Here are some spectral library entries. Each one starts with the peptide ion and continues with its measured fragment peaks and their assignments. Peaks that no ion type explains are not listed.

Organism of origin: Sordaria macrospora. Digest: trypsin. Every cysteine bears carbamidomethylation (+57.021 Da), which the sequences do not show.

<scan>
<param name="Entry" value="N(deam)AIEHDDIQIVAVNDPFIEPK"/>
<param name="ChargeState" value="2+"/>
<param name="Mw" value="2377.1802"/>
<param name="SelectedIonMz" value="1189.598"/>
<masses>226.155 244.166 245.129 355.197 358.213 373.209 486.292 487.253 566.258 681.286 730.416 796.312 909.396 959.484 1037.454 1058.550 1122.540 1129.593 1133.518 1150.537 1228.660 1229.672 1249.600 1320.639 1341.754 1419.718 1469.793 1631.744 1648.786 2005.969 2135.031</masses>
<heights>8 53 9 29 6 9 5 21 22 17 100 31 33 18 41 15 5 34 8 38 20 21 26 22 8 22 17 5 16 7 13</heights>
<assignment>"y2-H2O" "y2" "int. PF" "y3-H2O" "int. PFI" "y3" "y4" "int. PFIE" "b5" "b6" "y6" "b7" "b8" "y8" "b9" "y9" "a10" "y10" "b10-NH3" "b10" "y11" "y11 13C" "b11" "b12" "y12" "b13" "y13" "b15-NH3" "b15" "b18" "b19"</assignment>
</scan>
ID confidence: 0.95